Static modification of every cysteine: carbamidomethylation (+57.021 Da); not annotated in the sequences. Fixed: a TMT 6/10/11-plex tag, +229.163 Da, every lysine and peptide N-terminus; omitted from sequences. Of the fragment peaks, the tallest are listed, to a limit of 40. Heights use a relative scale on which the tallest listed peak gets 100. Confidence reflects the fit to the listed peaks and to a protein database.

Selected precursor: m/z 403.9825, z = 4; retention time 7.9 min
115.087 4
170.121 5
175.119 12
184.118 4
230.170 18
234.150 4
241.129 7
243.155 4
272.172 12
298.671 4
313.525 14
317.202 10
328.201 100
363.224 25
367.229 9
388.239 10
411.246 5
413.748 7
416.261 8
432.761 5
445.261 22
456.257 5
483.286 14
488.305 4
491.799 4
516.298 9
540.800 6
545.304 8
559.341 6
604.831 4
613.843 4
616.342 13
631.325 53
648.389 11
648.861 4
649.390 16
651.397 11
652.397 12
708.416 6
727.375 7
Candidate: SAGADTRPTVRPR
Est. probability: 99%
Formula: C64[13C]4H118N23[15N]O21; Calculated monoisotopic mass: 1611.9008 Da; Mass error: +0.1 ppm; Bonds covered: 8 of 12; Protein match: NADH dehydrogenase [ubiquinone] iron-sulfur protein 3, mitochondrial (NDUFS3, O75489); Observed mass: 1611.901 Da; Peptide ends: one end was not made by the enzyme; Residues the ladder does not order: T6-R7, P8-R11
Fragment assignments: 175.119 y1, 230.170 cleaved tag, 272.172 y2, 317.202 b1, 328.201 y8^3, 363.224 y6^2, 388.239 b2, 411.246 y3-NH3, 432.761 y7-NH3^2, 445.261 b3, 456.257 internal-TRPT, 483.286 y8-NH3^2, 488.305 a4, 491.799 y8^2, 516.298 b4, 540.800 y9-NH3^2, 604.831 y11-NH3^2, 631.325 b5, 648.861 y12^2, 708.416 y6-NH3

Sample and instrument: Sample from Homo sapiens. The sample: material: sperm from semen; clinical group: normal. The proteins underwent trypsin digestion. Which instrument and fragmentation? Orbitrap Fusion and HCD.